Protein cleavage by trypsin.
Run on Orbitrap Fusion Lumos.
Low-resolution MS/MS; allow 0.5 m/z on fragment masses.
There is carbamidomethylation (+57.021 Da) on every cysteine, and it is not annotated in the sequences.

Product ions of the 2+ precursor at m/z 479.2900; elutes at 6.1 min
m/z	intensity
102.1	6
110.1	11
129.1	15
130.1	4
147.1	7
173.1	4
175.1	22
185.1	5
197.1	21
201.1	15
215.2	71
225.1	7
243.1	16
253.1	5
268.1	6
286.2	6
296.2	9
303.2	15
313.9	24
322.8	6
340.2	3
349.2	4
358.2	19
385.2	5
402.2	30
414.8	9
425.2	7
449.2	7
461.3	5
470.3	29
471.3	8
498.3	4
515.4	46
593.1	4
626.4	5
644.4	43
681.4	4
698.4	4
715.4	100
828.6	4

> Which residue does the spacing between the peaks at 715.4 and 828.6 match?
The residue mass of leucine or isoleucine (L/I) is 113.1, which matches the gap of 113.2.

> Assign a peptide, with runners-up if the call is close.
ELAELVKR
Reliability: secure, 99%

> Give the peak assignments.
ion	m/z
y6	715.4
a2	215.2
y4	515.4
y5	644.4
y3	402.2
precursor-H2O++	470.3
y1	175.1
y6++	358.2
b2	243.1
y2	303.2
y7++	414.8
b3-H2O	296.2
b4-H2O	425.2
b2-H2O	225.1
y5++	322.8
a1	102.1
y5-H2O	626.4
y3-NH3	385.2
y7	828.6
y6-H2O++	349.2
y4-NH3	498.3
y6-NH3	698.4